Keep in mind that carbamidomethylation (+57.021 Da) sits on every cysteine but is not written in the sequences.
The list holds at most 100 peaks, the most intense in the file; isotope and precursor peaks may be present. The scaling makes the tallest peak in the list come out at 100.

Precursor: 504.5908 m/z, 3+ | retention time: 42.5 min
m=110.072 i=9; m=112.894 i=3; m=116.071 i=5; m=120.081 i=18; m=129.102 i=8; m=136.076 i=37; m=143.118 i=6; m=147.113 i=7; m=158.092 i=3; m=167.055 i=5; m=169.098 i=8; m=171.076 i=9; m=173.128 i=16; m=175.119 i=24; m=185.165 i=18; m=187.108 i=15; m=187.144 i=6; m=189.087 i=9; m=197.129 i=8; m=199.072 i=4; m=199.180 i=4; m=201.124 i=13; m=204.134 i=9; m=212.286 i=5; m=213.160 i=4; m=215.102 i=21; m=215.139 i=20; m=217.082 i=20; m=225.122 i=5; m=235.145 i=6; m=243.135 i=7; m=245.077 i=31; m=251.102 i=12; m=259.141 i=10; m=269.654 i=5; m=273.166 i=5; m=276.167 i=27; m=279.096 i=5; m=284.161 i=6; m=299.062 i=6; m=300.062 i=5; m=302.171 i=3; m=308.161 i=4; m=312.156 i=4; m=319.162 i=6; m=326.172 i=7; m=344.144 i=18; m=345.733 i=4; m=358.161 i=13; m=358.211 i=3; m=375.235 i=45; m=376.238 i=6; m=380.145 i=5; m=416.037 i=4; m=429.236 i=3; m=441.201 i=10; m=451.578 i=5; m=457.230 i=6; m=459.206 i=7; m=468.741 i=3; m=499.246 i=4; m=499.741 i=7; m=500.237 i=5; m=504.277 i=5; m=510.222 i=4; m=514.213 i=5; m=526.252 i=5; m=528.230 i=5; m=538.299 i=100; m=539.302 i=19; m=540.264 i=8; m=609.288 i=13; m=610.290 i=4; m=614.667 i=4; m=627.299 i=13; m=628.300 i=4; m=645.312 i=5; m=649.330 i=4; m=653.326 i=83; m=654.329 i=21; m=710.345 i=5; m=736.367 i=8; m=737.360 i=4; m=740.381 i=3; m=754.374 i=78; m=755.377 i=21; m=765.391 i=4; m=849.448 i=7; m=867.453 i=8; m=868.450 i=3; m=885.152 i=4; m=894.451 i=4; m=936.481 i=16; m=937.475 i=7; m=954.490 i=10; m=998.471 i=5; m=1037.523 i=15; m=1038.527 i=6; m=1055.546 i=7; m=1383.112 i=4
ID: VDELTSLTDYVTR
How sure: 99%
PTMs: none
Monoisotopic mass: 1510.7515 Da
Precursor mass error: -0.6 ppm
Intensity explained: 76%
Backbone bonds with an ion: 11 of 12
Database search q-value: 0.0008
Order not fixed by the main ion series: V1-D2
Fragment matches:
- y1, 175.119
- y2, 276.167
- y3, 375.235
- y4, 538.299
- y4(2+), 269.654
- y5, 653.326
- y6, 754.374
- y7, 867.453
- y8, 954.490
- y9, 1055.546
- y11(2+), 649.330
- b2, 215.102
- b3, 344.144
- b4, 457.230
- b6, 645.312
- y1-NH3, 158.092
- y2-NH3, 259.141
- y3-NH3, 358.211
- y6-H2O, 736.367
- y7-H2O, 849.448
- y8-H2O, 936.481
- y8-H2O(2+), 468.741
- y9-H2O, 1037.523
- b5-H2O, 540.264
- b6-H2O, 627.299
- b7-H2O, 740.381
- a2, 187.108
- a4, 429.236
- int(TS-H2O), 171.076
- int(SL-CO), 173.128
- int(LT-CO), 187.144
- int(TS), 189.087
- int(LT-H2O), 197.129
- int(TD-H2O), 199.072
- int(SL), 201.124
- int(LT), 215.139
- int(TD), 217.082
- int(EL-H2O), 225.122
- int(EL), 243.135
- int(DE), 245.077
- int(DY-CO), 251.102
- int(DY), 279.096
- int(LTS-H2O), 284.161
- int(LTS), 302.171
- int(DEL), 358.161
- int(TDY), 380.145
- int(DELT), 459.206
- imm Y, 136.076
- y3 13C, 376.238
- y4 13C, 539.302
- b6-H2O 13C, 628.300
- y5 13C, 654.329
- y6 13C, 755.377
- y7 13C, 868.450
- y9-H2O 13C, 1038.527

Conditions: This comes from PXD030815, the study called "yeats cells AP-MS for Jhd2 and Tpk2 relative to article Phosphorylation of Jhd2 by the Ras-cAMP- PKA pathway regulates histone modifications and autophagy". The analysed material came from Saccharomyces cerevisiae. Conditions of this sample: material: affinity-purified protein complexes from cell lysate; medium: YPD rich medium; time: grown to OD600 1.0; extract: anti-FLAG or IgG bead affinity purification, on-bead trypsin digest. The sample was digested using trypsin. Instrument: Q Exactive HF (fragmentation by HCD).